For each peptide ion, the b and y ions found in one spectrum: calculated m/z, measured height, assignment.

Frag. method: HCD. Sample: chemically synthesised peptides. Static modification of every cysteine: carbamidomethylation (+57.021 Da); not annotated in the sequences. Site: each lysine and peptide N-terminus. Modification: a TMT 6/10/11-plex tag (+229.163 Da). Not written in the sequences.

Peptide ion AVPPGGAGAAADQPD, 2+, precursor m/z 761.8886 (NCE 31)
(134.0448,3) [y(1)+] (231.0975,100) [y(2)+] (301.2073,6) [b(1)+] (359.1561,2) [y(3)+] (400.2757,38) [b(2)+] (497.3285,2) [b(3)+] (651.4027,4) [b(5)+] (708.4242,7) [b(6)+]
(779.4613,9) [b(7)+] (836.4828,8) [b(8)+] (907.5199,15) [b(9)+] (978.5570,12) [b(10)+] (1049.5941,7) [b(11)+] (1123.5015,4) [y(13)+] (1164.6211,13) [b(12)+] (1292.6797,26) [b(13)+]

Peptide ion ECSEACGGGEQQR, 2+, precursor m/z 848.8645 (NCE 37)
(175.1190,89) [y(1)+] (359.2128,72) [b(1)+] (431.2361,50) [y(3)+] (519.2435,56) [b(2)+] (606.2755,44) [b(3)+] (731.3431,39) [y(7)+] (735.3181,100) [b(4)+] (806.3552,72) [b(5)+]
(891.3737,33) [y(8)+] (962.4108,83) [y(9)+] (966.3859,33) [b(6)+] (1080.4287,50) [b(8)+] (1137.4502,50) [b(9)+] (1178.4855,44) [y(11)+] (1266.4928,50) [b(10)+] (1338.5161,50) [y(12)+]

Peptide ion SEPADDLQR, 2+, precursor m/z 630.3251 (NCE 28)
(175.1190,32) [y(1)+] (303.1775,5) [y(2)+] (317.2022,12) [b(1)+] (416.2616,100) [y(3)+] (446.2448,52) [b(2)+] (531.2885,79) [y(4)+] (614.3347,5) [b(4)+] (729.3616,69) [b(5)+]
(814.4053,44) [y(7)+] (844.3886,88) [b(6)+] (943.4479,6) [y(8)+] (957.4727,12) [b(7)+] (1085.5312,18) [b(8)+]

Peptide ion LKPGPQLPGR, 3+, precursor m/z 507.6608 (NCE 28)
(175.1190,16) [y(1)+] (329.1932,10) [y(3)+] (334.1979,5) [y(6)++] (343.2543,14) [b(1)+] (350.7597,100) [b(2)++] (399.2861,2) [b(3)++] (411.2350,13) [y(8)++] (427.7968,20) [b(4)++]
(442.2773,3) [y(4)+] (476.3232,1) [b(5)++] (540.3525,36) [b(6)++] (589.8640,23) [y(9)++] (596.8945,49) [b(7)++] (667.3886,6) [y(6)+] (673.9316,15) [b(9)++] (700.5121,6) [b(2)+]
(724.4100,3) [y(7)+] (821.4628,27) [y(8)+]

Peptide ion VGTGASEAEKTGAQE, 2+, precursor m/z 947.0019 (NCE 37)
(329.2386,100) [b(1)+] (386.2601,44) [b(2)+] (487.3078,31) [b(3)+] (544.3292,31) [b(4)+] (615.3663,31) [b(5)+] (694.8929,81) [b(10)++] (702.3984,25) [b(6)+] (745.4167,44) [b(11)++]
(773.9275,56) [b(12)++] (809.4460,75) [b(13)++] (831.4410,44) [b(7)+] (862.4832,56) [y(6)+] (873.4753,88) [b(14)++] (902.4781,25) [b(8)+] (991.5258,25) [y(7)+] (1031.5206,38) [b(9)+]
(1062.5629,38) [y(8)+] (1191.6055,12) [y(9)+] (1278.6375,19) [y(10)+] (1349.6746,12) [y(11)+] (1406.6960,19) [y(12)+] (1507.7438,12) [y(13)+] (1564.7653,44) [y(14)+]

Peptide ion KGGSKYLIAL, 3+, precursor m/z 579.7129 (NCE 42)
(132.1019,50) [y(1)+] (203.1390,45) [y(2)+] (294.2177,20) [b(1)++] (322.7284,5) [b(2)++] (351.2392,10) [b(3)++] (394.7552,15) [b(4)++] (429.3072,5) [y(4)+] (475.3178,75) [y(6)++]
(573.3841,50) [b(5)++] (575.8553,50) [y(9)++] (587.4281,15) [b(1)+] (654.9158,100) [b(6)++] (711.4578,85) [b(7)++] (767.9998,15) [b(8)++] (788.5031,5) [b(4)+] (1150.7034,10) [y(9)+]

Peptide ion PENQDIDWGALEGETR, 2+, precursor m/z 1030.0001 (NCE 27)
(175.1190,10) [y(1)+] (276.1666,35) [y(2)+] (456.2656,21) [b(2)+] (462.2307,35) [y(4)+] (570.3085,6) [b(3)+] (698.3671,8) [b(4)+] (704.3574,4) [y(6)+] (775.3945,4) [y(7)+]
(813.3940,48) [b(5)+] (832.4159,10) [y(8)+] (926.4781,12) [b(6)+] (1018.4952,100) [y(9)+] (1041.5050,94) [b(7)+] (1133.5222,7) [y(10)+] (1227.5844,4) [b(8)+] (1246.6062,26) [y(11)+]
(1355.6429,4) [b(10)+] (1361.6332,3) [y(12)+] (1468.7269,4) [b(11)+] (1597.7695,6) [b(12)+] (1603.7347,4) [y(14)+]

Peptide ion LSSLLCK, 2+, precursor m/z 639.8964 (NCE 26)
(343.2543,100) [b(1)+] (376.2757,23) [y(1)+] (430.2863,27) [b(2)+] (517.3184,22) [b(3)+] (536.3064,54) [y(2)+] (630.4024,58) [b(4)+] (649.3904,58) [y(3)+] (743.4865,56) [b(5)+]
(762.4745,24) [y(4)+] (849.5065,35) [y(5)+] (903.5171,21) [b(6)+] (936.5386,88) [y(6)+]

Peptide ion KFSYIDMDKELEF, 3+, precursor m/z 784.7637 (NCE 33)
(166.0863,9) [y(1)+] (294.2177,11) [b(1)++] (295.1288,2) [y(2)+] (367.7519,13) [b(2)++] (411.2679,36) [b(3)++] (492.7996,53) [b(4)++] (549.3416,29) [b(5)++] (587.4281,7) [b(1)+]
(606.8551,100) [b(6)++] (672.3753,10) [b(7)++] (729.8888,39) [b(8)++] (734.4965,3) [b(2)+] (894.5134,23) [y(5)+] (908.5178,4) [b(9)++] (973.0391,8) [b(10)++] (984.5919,5) [b(4)+]
(1009.5403,7) [y(6)+] (1029.5811,4) [b(11)++] (1094.1024,3) [b(12)++] (1140.5808,14) [y(7)+] (1212.7029,5) [b(6)+] (1255.6078,12) [y(8)+] (1368.6919,4) [y(9)+] (1458.7703,1) [b(8)+]
(1531.7551,1) [y(10)+]

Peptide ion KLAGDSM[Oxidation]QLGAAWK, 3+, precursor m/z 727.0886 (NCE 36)
(281.6812,2) [y(2)++] (294.2177,6) [b(1)++] (317.1997,2) [y(3)++] (350.7597,6) [b(2)++] (376.2757,57) [y(1)+] (386.2783,11) [b(3)++] (414.7890,4) [b(4)++] (472.3025,89) [b(5)++]
(515.8185,31) [b(6)++] (562.3550,59) [y(2)+] (587.4281,8) [b(1)+] (589.3362,22) [b(7)++] (633.3922,50) [y(3)+] (653.3655,42) [b(8)++] (700.5121,3) [b(2)+] (704.4293,26) [y(4)+]
(709.9075,10) [b(9)++] (738.4183,15) [b(10)++] (761.4507,100) [y(5)+] (771.5493,3) [b(3)+] (773.9368,8) [b(11)++] (809.4554,5) [b(12)++] (828.5707,2) [b(4)+] (874.5348,29) [y(6)+]
(943.5977,18) [b(5)+] (1002.5934,10) [y(7)+] (1030.6298,8) [b(6)+] (1177.6652,3) [b(7)+] (1236.6608,2) [y(9)+]

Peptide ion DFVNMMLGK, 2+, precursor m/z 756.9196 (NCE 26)
(345.1971,89) [b(1)+] (376.2757,31) [y(1)+] (433.2972,100) [y(2)+] (492.2656,56) [b(2)+] (546.3813,59) [y(3)+] (591.3340,82) [b(3)+] (677.4218,59) [y(4)+] (705.3769,47) [b(4)+]
(808.4622,34) [y(5)+] (836.4174,45) [b(5)+] (922.5052,63) [y(6)+] (967.4579,38) [b(6)+] (1021.5735,25) [y(7)+] (1080.5420,34) [b(7)+] (1137.5634,9) [b(8)+] (1168.6420,32) [y(8)+]

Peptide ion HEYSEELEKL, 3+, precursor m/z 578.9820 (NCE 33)
(132.1019,9) [y(1)+] (248.6395,7) [b(2)++] (330.1712,17) [b(3)++] (367.2291,18) [b(1)+] (373.6872,29) [b(4)++] (438.2085,43) [b(5)++] (489.3598,79) [y(2)+] (496.2717,32) [b(2)+]
(502.7298,100) [b(6)++] (559.2718,13) [b(7)++] (618.4024,91) [y(3)+] (623.7931,3) [b(8)++] (659.3350,35) [b(3)+] (731.4865,36) [y(4)+] (746.3671,18) [b(4)+] (802.4221,3) [b(9)++]
(860.5291,18) [y(5)+] (875.4097,25) [b(5)+] (989.5717,6) [y(6)+] (1004.4523,32) [b(6)+] (1076.6036,3) [y(7)+] (1117.5364,3) [b(7)+]

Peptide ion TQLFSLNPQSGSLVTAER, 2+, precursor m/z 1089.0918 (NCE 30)
(175.1190,28) [y(1)+] (304.1616,3) [y(2)+] (331.2179,28) [b(1)+] (375.1987,8) [y(3)+] (459.2765,45) [b(2)+] (476.2463,14) [y(4)+] (572.3605,53) [b(3)+] (575.3148,4) [y(5)+]
(688.3988,4) [y(6)+] (719.4290,44) [b(4)+] (775.4308,4) [y(7)+] (806.4610,44) [b(5)+] (832.4523,13) [y(8)+] (919.5450,38) [b(6)+] (1033.5880,91) [b(7)+] (1047.5430,5) [y(10)+]
(1130.6407,2) [b(8)+] (1144.5957,100) [y(11)+] (1258.6385,51) [y(12)+] (1345.7313,5) [b(10)+] (1371.7227,21) [y(13)+] (1402.7528,2) [b(11)+] (1458.7546,39) [y(14)+] (1489.7848,4) [b(12)+]
(1602.8689,5) [b(13)+] (1605.8231,30) [y(15)+] (1701.9373,6) [b(14)+] (1718.9072,12) [y(16)+] (1802.9850,2) [b(15)+] (1846.9657,8) [y(17)+]